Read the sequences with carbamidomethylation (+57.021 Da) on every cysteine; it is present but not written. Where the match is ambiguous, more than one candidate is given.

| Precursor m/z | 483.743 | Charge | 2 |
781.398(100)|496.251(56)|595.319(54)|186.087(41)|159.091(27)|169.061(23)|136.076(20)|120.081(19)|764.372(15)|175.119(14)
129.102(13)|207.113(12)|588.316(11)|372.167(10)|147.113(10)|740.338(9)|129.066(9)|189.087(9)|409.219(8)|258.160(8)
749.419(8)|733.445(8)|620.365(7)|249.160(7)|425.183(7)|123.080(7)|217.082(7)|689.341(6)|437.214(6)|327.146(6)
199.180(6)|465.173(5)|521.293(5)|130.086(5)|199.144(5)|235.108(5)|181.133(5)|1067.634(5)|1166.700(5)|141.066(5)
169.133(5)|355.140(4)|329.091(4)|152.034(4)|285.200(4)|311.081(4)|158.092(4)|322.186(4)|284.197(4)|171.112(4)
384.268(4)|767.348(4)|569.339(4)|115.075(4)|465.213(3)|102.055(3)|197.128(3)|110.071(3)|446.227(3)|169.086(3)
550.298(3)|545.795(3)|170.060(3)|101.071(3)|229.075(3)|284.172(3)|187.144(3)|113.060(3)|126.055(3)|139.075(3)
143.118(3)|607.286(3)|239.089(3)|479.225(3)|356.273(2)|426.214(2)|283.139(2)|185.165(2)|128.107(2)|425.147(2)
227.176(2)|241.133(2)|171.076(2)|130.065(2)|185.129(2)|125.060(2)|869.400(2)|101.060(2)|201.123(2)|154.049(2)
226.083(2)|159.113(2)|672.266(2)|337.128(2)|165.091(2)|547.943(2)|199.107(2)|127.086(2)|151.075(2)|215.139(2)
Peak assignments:
- 175.119: y1 +R
- 322.186: y2 +F
- 409.219: y3 +S
- 496.251: y4 +S
- 595.319: y5 +V
- 781.398: y6 +W
- 186.087: b2 +GQ
- 372.167: b3 +W
- 479.225: y4-NH3
- 764.372: y6-NH3
- 446.227: y7-H2O++
- 169.061: b2-NH3
- 355.140: b3-NH3
- 158.092: a2
- 207.113: internal SF-CO
- 235.108: internal SF
- 101.071: Q immonium
- 120.081: F immonium
- 159.091: W immonium
Likeliest peptide: GQWVSSFR (0.99)
Mods: none | Chemical formula: C44H63N13O12 | Theoretical neutral mass: 965.4719 Da | Bonds covered: 6 of 7 | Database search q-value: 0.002 | Neutral mass: 965.471 Da

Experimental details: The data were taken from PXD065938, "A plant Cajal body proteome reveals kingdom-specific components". This one is from Nicotiana benthamiana. Sample details: material: leaf nuclear fractions and isolated Cajal bodies; extract: fluorescence-activated sorted nuclei and particles, crosslink reversed; method: label-free, Orbitrap Exploris 480, top20 HCD; pooled peak list. The proteins had been digested by trypsin. Note that fragments of known charge are reported as if singly charged.